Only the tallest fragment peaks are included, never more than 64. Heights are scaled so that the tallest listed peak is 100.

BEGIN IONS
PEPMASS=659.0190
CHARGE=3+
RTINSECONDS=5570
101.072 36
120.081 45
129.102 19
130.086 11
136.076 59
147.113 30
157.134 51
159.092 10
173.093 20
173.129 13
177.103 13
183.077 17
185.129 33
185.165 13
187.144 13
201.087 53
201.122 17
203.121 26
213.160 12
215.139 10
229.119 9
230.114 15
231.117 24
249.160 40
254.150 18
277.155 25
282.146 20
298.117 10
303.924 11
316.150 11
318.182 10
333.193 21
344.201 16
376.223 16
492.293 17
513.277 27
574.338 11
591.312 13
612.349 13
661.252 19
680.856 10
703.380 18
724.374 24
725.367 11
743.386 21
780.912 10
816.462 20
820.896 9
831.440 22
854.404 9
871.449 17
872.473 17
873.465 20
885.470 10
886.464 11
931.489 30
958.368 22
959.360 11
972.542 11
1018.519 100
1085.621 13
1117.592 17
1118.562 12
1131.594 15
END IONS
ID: LAQTLSTQLFQMVHTQK as its M+1 isotope (confidence 0.55) / LAQ[Deamidated]TLSTQLFQMVHTQK (confidence 0.35)
Deamidation and a 13C precursor both add about 1 Da.
Measured neutral mass: 1974.035 Da (M+1 peak)
Ions assigned for the first candidate: 1018.52: y8 | 157.13: a2 | 120.08: F immonium | 101.07: Q immonium | 185.13: b2 | 147.11: y1 | 513.28: y4 | 724.37: y12++ | 831.44: y14++ | 743.39: y6 | 129.10: y1-H2O | 871.45: y7 | 376.22: y3 | 1131.59: y9 | 612.35: y5 | 886.46: y15-H2O++ | 130.09: y1-NH3 | 680.86: y11++ | 780.91: y13++

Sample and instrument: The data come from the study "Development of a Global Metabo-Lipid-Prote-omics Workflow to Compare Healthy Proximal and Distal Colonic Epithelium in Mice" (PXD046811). The sample was taken from Mus musculus. Sample conditions: genotype: wild type; health: healthy. Peptides were produced with trypsin as the protease. Fragment spectra were generated by HCD and measured on Q Exactive HF-X.